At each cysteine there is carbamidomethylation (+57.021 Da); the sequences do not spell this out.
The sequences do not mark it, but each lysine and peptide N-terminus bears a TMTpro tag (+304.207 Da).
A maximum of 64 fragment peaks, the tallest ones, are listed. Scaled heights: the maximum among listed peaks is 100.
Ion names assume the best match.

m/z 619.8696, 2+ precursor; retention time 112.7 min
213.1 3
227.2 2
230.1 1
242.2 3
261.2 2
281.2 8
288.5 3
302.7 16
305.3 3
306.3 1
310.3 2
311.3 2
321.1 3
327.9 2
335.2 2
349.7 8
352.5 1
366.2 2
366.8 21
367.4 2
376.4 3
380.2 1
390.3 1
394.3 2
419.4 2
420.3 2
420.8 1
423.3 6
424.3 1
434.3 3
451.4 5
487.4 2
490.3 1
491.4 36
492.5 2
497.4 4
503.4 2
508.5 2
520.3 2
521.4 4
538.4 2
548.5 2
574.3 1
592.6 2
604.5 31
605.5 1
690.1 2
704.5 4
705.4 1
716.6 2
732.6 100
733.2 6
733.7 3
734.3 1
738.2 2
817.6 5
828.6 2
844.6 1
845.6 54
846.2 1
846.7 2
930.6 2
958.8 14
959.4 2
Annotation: 281.2 y2, 491.4 b2, 492.5 b2 isotope, 604.5 b3, 605.5 b3 isotope, 704.5 a4, 732.6 b4, 817.6 a5, 845.6 b5, 958.8 b6
Rank 1: ADIQLLVY
Match probability: 99%
Other contenders: none close
Mods: only the fixed ones; Calculated mass: 1237.7243 Da; Precursor mass error: +0.3 ppm; Explained intensity: 62%; Cleavages seen: 5 of 7; Protein match: Palmitoyl-protein thioesterase ABHD10, mitochondrial (ABHD10, Q9NUJ1); Position in protein: 285-292; Peptide ends: one end was not made by the enzyme

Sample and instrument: Sample organism: Homo sapiens. The proteins had been digested by trypsin. The spectra come from Orbitrap Eclipse, and fragmentation was by HCD. Expect fragment mass errors of up to 0.5 m/z.